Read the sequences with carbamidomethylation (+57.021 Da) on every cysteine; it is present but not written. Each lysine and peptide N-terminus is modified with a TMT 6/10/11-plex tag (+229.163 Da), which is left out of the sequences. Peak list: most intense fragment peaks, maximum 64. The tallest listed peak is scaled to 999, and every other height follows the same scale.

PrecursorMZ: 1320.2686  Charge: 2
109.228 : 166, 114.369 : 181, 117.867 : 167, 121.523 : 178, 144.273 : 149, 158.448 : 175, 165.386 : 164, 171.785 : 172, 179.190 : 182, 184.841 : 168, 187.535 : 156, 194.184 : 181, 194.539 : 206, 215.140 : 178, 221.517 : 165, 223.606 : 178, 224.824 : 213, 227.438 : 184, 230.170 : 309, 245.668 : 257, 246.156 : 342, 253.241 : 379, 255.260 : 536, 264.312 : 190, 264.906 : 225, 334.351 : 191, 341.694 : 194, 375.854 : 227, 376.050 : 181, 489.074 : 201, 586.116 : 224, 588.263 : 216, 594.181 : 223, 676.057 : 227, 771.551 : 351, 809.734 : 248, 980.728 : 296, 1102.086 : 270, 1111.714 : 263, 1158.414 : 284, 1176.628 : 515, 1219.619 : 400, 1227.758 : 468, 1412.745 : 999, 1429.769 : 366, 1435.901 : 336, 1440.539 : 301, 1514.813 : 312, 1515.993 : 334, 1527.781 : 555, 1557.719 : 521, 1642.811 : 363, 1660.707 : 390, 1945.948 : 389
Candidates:
#1 KIALLDDHVALAFAGLTADAR [85%]
Modified residues: only the fixed ones; Precursor mass error: +0.5 ppm; Intensity explained: 26%; Cleavages seen: 6 of 20; Precursor neutral mass: 2638.523 Da; Order not shown by the fragments: K1-A3, H8-V9, A10-D19, A20-R21
Assignments: {"intact tag": 230.170, "y2+": 246.156, "b3+": 771.551, "y12+": 1176.628, "b7+": 1227.758, "y14+": 1412.745, "y15+": 1527.781, "y16+": 1642.811}

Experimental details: The sample material stems from Mytilus galloprovincialis. The sample: run type: fraction series; material: gills; mixed conditions: control, solvent control (acetone) and TDCPP 10 µg/L at 7 and 28 days; extract: high pH reversed-phase peptide fraction; fraction: fraction 7. Proteolysis: trypsin. Measured on LTQ Orbitrap Elite.